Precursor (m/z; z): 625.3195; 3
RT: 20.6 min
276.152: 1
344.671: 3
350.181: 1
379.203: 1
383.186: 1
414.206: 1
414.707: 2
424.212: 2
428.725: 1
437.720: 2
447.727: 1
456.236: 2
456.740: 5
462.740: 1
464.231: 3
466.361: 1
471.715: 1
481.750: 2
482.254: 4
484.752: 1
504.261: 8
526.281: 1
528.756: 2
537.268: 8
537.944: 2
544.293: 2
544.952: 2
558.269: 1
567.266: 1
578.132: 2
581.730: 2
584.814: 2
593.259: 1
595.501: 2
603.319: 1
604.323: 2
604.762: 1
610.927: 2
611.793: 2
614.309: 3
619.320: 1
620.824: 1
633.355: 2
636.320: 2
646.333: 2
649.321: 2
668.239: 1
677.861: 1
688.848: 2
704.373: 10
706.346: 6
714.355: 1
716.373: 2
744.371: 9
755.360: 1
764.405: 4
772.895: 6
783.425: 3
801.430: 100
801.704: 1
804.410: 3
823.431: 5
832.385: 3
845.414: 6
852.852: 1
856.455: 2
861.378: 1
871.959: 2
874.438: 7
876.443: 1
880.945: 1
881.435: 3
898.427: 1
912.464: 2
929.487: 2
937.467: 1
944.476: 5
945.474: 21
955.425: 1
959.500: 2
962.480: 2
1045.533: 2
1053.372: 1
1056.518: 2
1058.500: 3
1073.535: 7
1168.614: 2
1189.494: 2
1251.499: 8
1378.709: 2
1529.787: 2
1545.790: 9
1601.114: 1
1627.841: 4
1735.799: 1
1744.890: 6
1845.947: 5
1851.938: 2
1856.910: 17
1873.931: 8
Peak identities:
801.430,y7
945.474,b10
704.373,y6
537.268,b11++
504.261,y4
1073.535,b11
874.438,b9
772.895,y15++
706.346,b7
456.740,y8-NH3++
823.431,y16++
1627.841,y16-H2O
764.405,y15-NH3++
783.425,y7-H2O
464.231,b10-H2O++
344.671,b7-H2O++
688.848,y13++
929.487,y8
636.320,b13++
1045.533,a11
456.236,y8-H2O++
1168.614,y11
912.464,y8-NH3
437.720,b9++
584.814,y11++
1056.518,b11-NH3
528.756,b11-NH3++
619.320,p-H2O+++
276.152,y2
880.945,y17++
603.319,y5
428.725,b9-H2O++
526.281,int PTVLD
Proposed sequence: LDTPAHAPAAQPTVLDEK
Reliability: confident
PTMs: none
Molecular formula: C82H132N22O28
Theoretical neutral mass: 1872.9581 Da
Precursor error: -11.4 ppm
Organism: Periconia digitata
Observed mass: 1872.937 Da
Peptide ends: one end was not made by the enzyme
Stretches of unproven order: P4-A5, H6-A7, P8-A9, L15-D16, E17-K18

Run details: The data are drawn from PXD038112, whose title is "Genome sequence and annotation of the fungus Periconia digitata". The specimen is from Periconia digitata. Sample details: strain: Y3 (CNCM I-4278); material: mycelium. The protease here was trypsin. The experiment used timsTOF Pro as its mass spectrometer.